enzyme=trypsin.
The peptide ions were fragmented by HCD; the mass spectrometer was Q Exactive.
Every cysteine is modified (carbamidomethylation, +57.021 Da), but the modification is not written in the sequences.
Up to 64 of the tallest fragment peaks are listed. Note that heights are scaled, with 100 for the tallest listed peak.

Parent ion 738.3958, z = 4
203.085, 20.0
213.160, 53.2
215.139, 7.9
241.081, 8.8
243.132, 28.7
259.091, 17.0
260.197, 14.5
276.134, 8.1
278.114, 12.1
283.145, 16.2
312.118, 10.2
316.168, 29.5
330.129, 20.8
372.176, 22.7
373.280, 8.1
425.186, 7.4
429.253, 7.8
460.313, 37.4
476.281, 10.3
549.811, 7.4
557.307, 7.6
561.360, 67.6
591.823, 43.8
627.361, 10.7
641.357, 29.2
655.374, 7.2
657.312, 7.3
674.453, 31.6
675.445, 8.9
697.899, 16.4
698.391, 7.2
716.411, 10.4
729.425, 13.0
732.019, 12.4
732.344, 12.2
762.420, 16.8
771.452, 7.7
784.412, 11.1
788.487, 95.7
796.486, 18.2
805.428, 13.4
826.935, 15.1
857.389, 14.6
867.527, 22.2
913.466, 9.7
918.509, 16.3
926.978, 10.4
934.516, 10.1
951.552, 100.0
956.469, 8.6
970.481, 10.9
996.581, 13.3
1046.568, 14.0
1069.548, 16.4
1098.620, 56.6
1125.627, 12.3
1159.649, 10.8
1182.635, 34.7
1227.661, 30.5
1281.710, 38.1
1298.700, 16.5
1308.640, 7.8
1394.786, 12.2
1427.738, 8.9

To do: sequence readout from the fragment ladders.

The uncharged mass of the precursor at m/z 738.3958 (4+) is 2949.554 Da.

y-ion ladder, read starting at the C-terminus, from H2O plus a proton (19.018):
y2 260.197: +241.179 = perhaps K + L/I (order unknown)
y3 373.280: +113.083 = L/I
y4 460.313: +87.033 = S
y5 561.360: +101.047 = T
y6 674.453: +113.093 = L/I
y7 788.487: +114.034 = N
y8 951.552: +163.065 = Y
y9 1098.620: +147.068 = F
y10 1227.661: +129.041 = E
y11 1298.700: +71.039 = A
y12 1427.738: +129.038 = E
Going from the last y ion to the whole peptide (MH+): 1522.82 = a stretch that the mass alone does not identify

From a start of one proton (1.007), the b ions read from the N-terminal end:
b2 213.160: +212.153 = perhaps L/I + V (order unknown)
b ion 796.486: +583.326 = a stretch that the mass alone does not identify
b ion 867.527: +71.041 = A
b ion 996.581: +129.054 = E
b ion 1125.627: +129.046 = E
b ion 1182.635: +57.008 = G
b ion 1281.710: +99.075 = V
b ion 1394.786: +113.076 = L/I

Between the cleavages of b 1394.786 and y 1427.738, by the precursor mass: 129.04 = E

Sequence with mass gaps: [212.153 Da][583.326 Da]AEEGVLEEAEFYNLTSL[241.179 Da]. Any L could be I.

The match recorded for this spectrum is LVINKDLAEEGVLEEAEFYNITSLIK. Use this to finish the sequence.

Gap 212.153 -> LV (212.152)
Gap 583.326 -> INKDL (583.333)
Gap 241.179 -> IK (241.179)
Calculated mass 2949.559 Da; observed 2949.554 Da.

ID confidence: firm, 99%
Annotated peaks: 260.197 = y2, 373.280 = y3, 460.313 = y4, 561.360 = y5, 674.453 = y6, 788.487 = y7, 951.552 = y8, 476.281 = y8^2, 1098.620 = y9, 549.811 = y9^2, 1227.661 = y10, 1298.700 = y11, 1427.738 = y12, 213.160 = b2, 796.486 = b7, 867.527 = b8, 996.581 = b9, 1125.627 = b10, 1182.635 = b11, 591.823 = b11^2, 1281.710 = b12, 641.357 = b12^2, 1394.786 = b13, 697.899 = b13^2, 762.420 = b14^2, 826.935 = b15^2, 926.978 = b17^2, 771.452 = y7-NH3, 934.516 = y8-NH3, 215.139 = int IT, 241.081 = int EE-H2O, 243.132 = int LE, 259.091 = int EE, 278.114 = int YN, 312.118 = int AEE-H2O, 330.129 = int AEE, 372.176 = int LEE